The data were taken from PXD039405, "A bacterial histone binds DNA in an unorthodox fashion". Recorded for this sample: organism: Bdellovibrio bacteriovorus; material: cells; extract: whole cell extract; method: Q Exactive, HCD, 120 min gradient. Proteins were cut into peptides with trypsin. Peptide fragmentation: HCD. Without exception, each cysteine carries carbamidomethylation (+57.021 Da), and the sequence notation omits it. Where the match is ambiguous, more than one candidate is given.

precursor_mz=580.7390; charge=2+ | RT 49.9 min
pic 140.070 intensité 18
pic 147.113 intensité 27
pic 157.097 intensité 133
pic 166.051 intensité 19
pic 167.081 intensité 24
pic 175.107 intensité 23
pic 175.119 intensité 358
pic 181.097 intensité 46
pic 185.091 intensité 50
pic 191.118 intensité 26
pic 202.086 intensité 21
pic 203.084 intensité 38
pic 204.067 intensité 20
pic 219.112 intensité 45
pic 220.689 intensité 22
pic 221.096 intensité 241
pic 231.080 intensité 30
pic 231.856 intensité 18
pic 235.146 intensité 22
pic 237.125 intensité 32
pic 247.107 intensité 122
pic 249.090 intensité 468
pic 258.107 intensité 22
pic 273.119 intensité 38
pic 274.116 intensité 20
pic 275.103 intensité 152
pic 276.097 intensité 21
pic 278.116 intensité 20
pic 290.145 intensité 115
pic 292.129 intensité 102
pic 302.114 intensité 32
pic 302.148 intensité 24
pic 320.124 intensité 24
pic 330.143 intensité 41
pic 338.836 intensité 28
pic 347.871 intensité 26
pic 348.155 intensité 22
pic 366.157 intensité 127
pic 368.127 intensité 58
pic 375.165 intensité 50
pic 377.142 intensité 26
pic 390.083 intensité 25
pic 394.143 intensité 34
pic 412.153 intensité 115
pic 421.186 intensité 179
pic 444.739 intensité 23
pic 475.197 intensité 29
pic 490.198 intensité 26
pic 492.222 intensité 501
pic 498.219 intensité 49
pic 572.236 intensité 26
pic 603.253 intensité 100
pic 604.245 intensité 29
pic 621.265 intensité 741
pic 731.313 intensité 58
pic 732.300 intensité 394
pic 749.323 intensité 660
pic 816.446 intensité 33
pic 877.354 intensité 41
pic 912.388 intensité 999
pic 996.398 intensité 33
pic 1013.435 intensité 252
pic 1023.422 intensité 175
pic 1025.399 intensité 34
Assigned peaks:
ion	m/z
y1	175.12
b2-CH4SO	185.09
internal-AM	203.08
a2	221.10
b2-H2O	231.08
b2	249.09
internal-QE	258.11
y2-NH3	273.12
y2	290.15
internal-YQ	292.13
b3-CH4SO	348.16
y6-H2O²⁺	366.16
y6²⁺	375.17
b3-H2O	394.14
b3	412.15
y3	421.19
y4-NH3	475.20
y4	492.22
y8-H2O²⁺	498.22
y5-H2O	603.25
y5	621.27
y6-H2O	731.31
y6-NH3	732.30
y6	749.32
y7	912.39
y8-NH3	996.40
y8	1013.44
Putative peptide: M(ox)TYQEAMDR
Conf.: 99%
Bonds covered: 8 of 8 | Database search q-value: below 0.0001 | Protein: Aspartate--tRNA(Asp/Asn) ligase (aspS, Q6MI59) | Position in protein: 315-323 | Residues the ladder does not order: none